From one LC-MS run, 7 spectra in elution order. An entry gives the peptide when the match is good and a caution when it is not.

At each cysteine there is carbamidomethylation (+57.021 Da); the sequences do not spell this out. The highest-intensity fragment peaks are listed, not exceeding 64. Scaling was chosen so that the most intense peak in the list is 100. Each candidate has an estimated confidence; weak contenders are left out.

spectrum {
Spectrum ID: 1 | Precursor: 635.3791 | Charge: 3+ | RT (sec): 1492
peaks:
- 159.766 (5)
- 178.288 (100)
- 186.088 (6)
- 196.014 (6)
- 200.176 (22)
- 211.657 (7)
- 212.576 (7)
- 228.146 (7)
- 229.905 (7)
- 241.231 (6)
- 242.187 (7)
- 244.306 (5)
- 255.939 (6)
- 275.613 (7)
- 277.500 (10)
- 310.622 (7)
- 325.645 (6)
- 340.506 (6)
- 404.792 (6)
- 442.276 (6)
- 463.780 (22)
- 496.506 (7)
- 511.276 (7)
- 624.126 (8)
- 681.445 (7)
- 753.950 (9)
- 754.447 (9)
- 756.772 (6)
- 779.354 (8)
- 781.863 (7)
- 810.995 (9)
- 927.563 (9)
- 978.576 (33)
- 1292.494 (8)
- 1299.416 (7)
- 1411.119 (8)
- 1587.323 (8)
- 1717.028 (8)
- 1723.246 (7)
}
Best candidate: unidentified

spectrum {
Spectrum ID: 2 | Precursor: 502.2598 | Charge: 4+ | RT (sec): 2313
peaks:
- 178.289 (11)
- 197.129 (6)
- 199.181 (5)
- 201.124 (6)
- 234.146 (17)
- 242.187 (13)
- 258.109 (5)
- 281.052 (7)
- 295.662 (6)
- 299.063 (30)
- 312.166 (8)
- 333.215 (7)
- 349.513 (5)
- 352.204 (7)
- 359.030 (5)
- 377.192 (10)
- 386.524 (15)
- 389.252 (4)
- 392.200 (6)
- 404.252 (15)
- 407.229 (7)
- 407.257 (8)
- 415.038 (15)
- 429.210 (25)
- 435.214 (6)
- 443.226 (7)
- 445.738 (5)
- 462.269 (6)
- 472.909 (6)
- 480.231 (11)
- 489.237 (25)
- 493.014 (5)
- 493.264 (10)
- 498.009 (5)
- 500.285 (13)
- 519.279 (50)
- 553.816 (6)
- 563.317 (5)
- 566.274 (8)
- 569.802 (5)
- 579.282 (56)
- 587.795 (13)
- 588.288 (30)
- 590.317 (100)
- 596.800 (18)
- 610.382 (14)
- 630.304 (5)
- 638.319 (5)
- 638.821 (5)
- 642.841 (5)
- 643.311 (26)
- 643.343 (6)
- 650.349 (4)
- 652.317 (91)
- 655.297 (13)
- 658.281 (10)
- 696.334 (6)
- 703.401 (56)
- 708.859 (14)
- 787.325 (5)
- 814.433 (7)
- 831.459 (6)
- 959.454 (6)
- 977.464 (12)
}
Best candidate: VSLHMHQGSPTQIADAVSK, 0.90
PTMs: none; Matched intensity: 62%; Bond coverage: 8 of 18; Source protein: HTH-type transcriptional regulator CysB (cysB, P0A9F5)
Peaks accounted for:
201.124	internal-SL
234.146	y2
258.109	internal-ADA
295.662	y6²⁺
333.215	y3
352.204	y7²⁺
404.252	y4
407.229	y8-H2O²⁺
435.214	b12³⁺
472.909	b13³⁺
480.231	b9-H2O²⁺
489.237	b9²⁺
498.009	p-NH3⁴⁺
519.279	y5
579.282	b11-H2O²⁺
588.288	b11²⁺
590.317	y6
643.311	b12-H2O²⁺
652.317	b12²⁺
703.401	y7
708.859	b13²⁺
814.433	y8-NH3
831.459	y8
959.454	b9-H2O
977.464	b9

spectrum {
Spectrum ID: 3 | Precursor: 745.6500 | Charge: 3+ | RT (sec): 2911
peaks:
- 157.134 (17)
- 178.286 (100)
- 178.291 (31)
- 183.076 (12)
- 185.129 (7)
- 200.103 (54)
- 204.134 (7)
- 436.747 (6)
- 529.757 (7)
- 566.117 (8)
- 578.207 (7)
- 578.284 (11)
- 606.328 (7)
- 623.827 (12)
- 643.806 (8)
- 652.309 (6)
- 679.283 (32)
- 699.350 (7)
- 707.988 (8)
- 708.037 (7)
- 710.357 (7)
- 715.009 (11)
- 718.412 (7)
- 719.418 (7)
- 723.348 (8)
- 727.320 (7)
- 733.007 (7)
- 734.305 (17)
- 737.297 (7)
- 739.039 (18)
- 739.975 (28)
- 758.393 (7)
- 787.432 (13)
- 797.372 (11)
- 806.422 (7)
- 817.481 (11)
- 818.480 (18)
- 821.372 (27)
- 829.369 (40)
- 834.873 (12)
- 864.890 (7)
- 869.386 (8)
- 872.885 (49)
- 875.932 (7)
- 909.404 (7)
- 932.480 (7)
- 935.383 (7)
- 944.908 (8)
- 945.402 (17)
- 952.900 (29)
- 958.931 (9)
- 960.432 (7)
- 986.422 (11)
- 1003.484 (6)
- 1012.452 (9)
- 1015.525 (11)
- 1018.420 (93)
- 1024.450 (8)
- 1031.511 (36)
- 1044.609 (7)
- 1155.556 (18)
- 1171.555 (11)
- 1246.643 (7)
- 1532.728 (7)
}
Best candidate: AQMCSPEEM[+15.9949]PHDVVTMNSR, 0.85
PTMs: oxidation on M9; Matched intensity: 41%; Bond coverage: 7 of 18; Source protein: Regulator of nucleoside diphosphate kinase (rnk, P0AFW6)
Peaks accounted for:
183.076	b2-NH3
200.103	b2
529.757	y9²⁺
578.207	b5
578.284	y10²⁺
679.283	y17³⁺
737.297	internal-PEEM[+15.9949]PH
739.975	p-NH3³⁺
797.372	y14-CH4SO²⁺
806.422	y7
829.369	y14²⁺
872.885	y15²⁺
952.900	y16²⁺
986.422	y17-CH4SO²⁺
1018.420	y17²⁺
1155.556	y10

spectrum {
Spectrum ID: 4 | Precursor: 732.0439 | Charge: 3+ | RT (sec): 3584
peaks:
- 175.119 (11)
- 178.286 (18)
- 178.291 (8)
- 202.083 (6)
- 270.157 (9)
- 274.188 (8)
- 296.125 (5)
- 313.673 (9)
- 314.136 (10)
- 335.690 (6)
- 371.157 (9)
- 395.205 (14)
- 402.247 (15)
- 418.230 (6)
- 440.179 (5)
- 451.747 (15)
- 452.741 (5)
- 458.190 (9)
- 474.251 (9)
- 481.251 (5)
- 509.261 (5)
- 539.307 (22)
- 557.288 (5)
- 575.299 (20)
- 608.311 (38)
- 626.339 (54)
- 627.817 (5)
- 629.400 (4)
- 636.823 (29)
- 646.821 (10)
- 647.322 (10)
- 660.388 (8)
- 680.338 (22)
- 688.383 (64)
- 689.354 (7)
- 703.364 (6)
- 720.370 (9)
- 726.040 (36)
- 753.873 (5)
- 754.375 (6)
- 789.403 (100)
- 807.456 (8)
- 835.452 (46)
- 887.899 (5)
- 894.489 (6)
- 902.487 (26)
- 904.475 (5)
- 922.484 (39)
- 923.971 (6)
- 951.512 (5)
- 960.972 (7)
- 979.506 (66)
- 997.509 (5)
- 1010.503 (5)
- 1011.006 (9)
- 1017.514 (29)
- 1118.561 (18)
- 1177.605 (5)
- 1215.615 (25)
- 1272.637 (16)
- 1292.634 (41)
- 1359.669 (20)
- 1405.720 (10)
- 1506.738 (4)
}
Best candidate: RSVMTLFSGPTDIYSHQVR, 0.99
PTMs: none; Matched intensity: 92%; Bond coverage: 15 of 18; Source protein: Stringent starvation protein A (sspA, P0ACA5)
Peaks accounted for:
175.119	y1
270.157	y4²⁺
274.188	y2
296.125	internal-PTD-H2O
313.673	y5²⁺
314.136	internal-PTD
335.690	b6-H2O²⁺
371.157	internal-GPTD
395.205	y6²⁺
402.247	y3
418.230	b7²⁺
451.747	y7²⁺
452.741	b8-H2O²⁺
474.251	b4
481.251	b9-H2O²⁺
509.261	y8²⁺
539.307	y4
557.288	b5-H2O
575.299	b5
608.311	y10²⁺
626.339	y5
627.817	y11-H2O²⁺
636.823	y11²⁺
646.821	b12²⁺
647.322	b12²⁺ iso1
660.388	a6
680.338	y12²⁺
688.383	b6
703.364	b13²⁺
726.040	p-H2O³⁺
753.873	y13²⁺
754.375	y13²⁺ iso1
789.403	y6
807.456	a7
835.452	b7
894.489	a8
902.487	y7
904.475	b8-H2O
922.484	b8
951.512	a9
960.972	b17²⁺
979.506	b9
1010.503	b18²⁺
1011.006	b18²⁺ iso1
1017.514	y8
1118.561	y9
1177.605	b11
1215.615	y10
1272.637	y11
1292.634	b12
1359.669	y12
1405.720	b13
1506.738	y13

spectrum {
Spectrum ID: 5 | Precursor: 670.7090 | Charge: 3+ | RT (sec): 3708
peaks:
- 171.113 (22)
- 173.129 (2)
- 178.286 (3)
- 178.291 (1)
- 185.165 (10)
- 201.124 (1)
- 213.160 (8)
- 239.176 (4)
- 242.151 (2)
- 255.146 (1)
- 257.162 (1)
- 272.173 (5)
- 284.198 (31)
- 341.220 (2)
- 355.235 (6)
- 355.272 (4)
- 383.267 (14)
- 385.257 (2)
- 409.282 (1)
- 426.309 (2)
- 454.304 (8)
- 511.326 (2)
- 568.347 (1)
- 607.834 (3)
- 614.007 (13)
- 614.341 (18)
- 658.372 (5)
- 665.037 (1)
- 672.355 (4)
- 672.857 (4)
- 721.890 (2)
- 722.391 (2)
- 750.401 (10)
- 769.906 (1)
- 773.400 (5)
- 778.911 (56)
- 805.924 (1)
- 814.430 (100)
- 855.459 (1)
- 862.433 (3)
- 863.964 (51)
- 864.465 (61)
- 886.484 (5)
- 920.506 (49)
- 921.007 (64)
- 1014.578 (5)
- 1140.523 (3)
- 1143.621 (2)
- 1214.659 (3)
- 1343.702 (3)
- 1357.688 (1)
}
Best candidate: no confident match

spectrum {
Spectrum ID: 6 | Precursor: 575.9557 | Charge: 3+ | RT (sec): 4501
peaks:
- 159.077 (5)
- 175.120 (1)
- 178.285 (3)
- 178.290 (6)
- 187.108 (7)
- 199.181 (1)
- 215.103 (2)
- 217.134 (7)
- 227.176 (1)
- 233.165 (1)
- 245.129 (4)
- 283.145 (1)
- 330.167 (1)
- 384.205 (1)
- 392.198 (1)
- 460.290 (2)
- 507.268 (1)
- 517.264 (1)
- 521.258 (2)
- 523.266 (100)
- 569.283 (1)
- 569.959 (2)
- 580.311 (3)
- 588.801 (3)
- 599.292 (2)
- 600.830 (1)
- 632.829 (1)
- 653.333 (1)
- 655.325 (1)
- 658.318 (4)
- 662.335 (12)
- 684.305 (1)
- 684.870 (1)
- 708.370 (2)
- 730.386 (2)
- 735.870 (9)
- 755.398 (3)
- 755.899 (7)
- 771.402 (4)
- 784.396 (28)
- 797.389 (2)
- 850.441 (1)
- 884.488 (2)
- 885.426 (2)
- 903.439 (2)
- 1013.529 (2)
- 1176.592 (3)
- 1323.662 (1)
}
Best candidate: none found

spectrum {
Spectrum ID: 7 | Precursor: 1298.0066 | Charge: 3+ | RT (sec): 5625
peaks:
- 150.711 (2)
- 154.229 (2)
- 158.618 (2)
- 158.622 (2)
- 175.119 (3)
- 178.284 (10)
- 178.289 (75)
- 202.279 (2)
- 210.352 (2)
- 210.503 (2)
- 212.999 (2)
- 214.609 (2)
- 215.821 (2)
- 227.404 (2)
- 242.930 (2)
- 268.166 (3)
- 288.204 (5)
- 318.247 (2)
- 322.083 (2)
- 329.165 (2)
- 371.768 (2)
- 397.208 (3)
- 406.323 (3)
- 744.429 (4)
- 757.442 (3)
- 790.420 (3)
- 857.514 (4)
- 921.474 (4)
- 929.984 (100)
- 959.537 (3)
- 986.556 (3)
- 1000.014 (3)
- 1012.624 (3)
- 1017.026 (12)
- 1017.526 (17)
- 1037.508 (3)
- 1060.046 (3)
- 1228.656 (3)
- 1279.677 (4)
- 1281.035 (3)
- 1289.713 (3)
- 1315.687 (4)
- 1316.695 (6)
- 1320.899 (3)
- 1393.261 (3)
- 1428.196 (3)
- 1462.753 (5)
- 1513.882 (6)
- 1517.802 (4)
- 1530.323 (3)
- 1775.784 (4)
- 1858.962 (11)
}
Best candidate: no peptide assigned

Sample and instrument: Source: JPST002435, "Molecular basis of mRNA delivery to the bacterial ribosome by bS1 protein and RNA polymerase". The sample was taken from Escherichia coli. Experimental condition: fraction: peptide SEC fraction 9. Digestion of the proteins employed trypsin. How were the spectra acquired? On Orbitrap Fusion Lumos, using HCD.